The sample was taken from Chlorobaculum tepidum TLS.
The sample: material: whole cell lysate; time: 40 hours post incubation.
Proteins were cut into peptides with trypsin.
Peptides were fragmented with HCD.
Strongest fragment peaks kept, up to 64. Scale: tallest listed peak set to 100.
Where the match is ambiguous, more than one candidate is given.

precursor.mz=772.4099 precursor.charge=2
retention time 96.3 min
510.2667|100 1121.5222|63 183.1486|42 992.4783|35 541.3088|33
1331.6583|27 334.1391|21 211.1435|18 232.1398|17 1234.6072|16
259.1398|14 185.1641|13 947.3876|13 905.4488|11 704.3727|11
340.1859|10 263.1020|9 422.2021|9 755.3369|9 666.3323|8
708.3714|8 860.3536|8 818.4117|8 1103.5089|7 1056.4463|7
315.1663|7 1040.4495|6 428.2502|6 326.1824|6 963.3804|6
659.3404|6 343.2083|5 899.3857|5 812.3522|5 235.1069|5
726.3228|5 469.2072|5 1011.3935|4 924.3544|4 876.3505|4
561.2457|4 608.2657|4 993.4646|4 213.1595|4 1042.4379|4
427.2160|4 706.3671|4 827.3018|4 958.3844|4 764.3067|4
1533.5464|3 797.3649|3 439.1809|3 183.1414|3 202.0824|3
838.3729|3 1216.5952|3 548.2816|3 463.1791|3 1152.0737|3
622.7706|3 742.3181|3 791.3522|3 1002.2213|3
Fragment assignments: 343.2083 [y3 +PAR], 541.3088 [y5 +PT], 704.3727 [y6 +Y], 818.4117 [y7 +N], 905.4488 [y8 +S], 992.4783 [y9 +S], 1121.5222 [y10 +E], 1234.6072 [y11 +I], 1331.6583 [y12 +P], 666.3323 [y12++], 213.1595 [b2 +VL], 326.1824 [y3-NH3], 1103.5089 [y10-H2O], 1216.5952 [y11-H2O], 185.1641 [a2], 340.1859 [int. PIE], 427.2160 [int. PIES]
Putative peptide: VLPIESSNYPTPAR
Probability correct: 99%
Modifications: none
Chemical formula: C69H110N18O22
Cleavages seen: 9 of 13
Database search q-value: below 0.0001
Protein's organism: Chlorobaculum tepidum
Residues whose order the peaks leave open: V1-L2, P10-T11, P12-R14
Likely also present: M[+15.9949]AVSHAEAGADFVSPSDM[+15.9949]MDGR (3+), giving 232.1398 [y2], 742.3181 [b7], 827.3018 [y7], 924.3544 [y8], 1056.4463 [b11]